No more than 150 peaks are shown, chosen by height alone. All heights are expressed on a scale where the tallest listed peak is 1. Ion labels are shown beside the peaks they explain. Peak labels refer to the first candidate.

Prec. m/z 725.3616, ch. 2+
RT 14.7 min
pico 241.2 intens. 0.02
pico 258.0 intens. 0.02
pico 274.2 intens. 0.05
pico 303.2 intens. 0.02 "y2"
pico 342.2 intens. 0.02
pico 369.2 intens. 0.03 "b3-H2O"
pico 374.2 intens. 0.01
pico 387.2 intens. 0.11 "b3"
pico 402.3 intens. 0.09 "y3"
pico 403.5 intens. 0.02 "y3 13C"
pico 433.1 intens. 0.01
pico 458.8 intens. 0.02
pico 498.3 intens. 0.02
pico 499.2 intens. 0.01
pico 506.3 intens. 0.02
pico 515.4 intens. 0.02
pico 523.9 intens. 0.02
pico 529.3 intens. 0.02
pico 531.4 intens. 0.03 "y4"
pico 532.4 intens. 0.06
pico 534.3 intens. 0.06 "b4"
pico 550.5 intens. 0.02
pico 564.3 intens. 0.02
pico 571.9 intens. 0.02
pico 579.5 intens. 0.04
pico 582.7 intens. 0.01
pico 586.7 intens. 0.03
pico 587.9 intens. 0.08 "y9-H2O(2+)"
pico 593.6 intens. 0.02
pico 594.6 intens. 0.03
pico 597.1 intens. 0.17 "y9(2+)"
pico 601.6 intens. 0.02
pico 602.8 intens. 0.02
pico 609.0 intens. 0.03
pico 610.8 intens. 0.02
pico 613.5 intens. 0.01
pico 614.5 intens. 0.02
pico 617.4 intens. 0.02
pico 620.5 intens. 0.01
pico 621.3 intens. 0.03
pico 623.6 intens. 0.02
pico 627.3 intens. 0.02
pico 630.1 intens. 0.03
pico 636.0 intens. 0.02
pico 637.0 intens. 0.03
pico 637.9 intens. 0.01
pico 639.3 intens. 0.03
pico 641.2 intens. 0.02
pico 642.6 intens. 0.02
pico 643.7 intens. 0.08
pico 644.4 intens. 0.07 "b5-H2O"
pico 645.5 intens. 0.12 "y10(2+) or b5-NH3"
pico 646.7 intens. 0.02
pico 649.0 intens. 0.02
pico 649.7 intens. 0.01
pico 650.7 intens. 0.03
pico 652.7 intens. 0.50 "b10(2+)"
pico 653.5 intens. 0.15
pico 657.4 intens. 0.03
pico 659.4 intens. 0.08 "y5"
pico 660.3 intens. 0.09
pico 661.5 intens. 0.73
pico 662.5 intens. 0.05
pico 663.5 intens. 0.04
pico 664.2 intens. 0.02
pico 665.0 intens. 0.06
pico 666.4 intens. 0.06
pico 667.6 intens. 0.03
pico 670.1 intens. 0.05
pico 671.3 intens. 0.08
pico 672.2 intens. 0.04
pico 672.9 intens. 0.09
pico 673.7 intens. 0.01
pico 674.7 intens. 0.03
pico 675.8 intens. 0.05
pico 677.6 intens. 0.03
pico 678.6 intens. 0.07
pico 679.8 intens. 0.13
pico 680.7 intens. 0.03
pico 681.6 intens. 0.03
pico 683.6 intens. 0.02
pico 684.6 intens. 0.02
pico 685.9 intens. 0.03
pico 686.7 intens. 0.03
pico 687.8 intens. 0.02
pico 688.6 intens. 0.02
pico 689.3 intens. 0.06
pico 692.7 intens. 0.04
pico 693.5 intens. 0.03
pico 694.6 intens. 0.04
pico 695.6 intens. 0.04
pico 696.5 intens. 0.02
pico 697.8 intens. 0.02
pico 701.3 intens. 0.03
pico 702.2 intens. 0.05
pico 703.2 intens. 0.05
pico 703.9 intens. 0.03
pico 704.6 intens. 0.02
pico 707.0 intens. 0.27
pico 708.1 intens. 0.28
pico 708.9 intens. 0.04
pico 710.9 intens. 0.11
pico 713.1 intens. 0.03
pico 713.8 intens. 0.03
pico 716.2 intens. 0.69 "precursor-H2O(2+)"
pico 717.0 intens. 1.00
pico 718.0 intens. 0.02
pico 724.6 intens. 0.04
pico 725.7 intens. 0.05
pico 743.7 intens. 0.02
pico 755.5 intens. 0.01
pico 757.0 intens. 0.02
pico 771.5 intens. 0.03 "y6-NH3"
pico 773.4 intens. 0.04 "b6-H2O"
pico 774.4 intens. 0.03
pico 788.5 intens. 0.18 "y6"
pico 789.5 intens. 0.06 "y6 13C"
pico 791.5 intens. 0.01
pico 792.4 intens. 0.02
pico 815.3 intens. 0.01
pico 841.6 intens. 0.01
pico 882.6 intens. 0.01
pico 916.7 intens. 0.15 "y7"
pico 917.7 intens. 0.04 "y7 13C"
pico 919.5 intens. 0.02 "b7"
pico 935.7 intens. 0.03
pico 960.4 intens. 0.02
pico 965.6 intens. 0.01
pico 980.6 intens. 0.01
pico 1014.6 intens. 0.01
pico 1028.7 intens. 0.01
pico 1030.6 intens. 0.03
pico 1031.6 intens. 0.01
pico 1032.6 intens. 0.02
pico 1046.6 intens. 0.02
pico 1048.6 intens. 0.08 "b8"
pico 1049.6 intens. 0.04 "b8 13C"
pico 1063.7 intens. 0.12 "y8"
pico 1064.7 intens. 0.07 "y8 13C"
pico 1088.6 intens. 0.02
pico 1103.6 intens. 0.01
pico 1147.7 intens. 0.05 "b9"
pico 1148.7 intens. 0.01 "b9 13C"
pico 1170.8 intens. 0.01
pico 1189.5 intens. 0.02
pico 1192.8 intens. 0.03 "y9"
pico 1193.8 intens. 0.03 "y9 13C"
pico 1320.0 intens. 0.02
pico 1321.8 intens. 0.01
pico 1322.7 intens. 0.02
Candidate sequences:
1. C[Carbamidomethyl]PEFKEQEVRK 99%
Explained intensity: 34% | Species: Staphylococcus aureus | Observed mass: 1448.709 Da | Order not shown by the fragments: C1-P2

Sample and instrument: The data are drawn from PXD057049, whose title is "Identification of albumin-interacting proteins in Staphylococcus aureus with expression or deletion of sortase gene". Taxonomy: Staphylococcus aureus. Digestion enzyme: trypsin. These are CID spectra acquired on LTQ Orbitrap Elite. Low-resolution MS/MS; allow 0.5 m/z on fragment masses.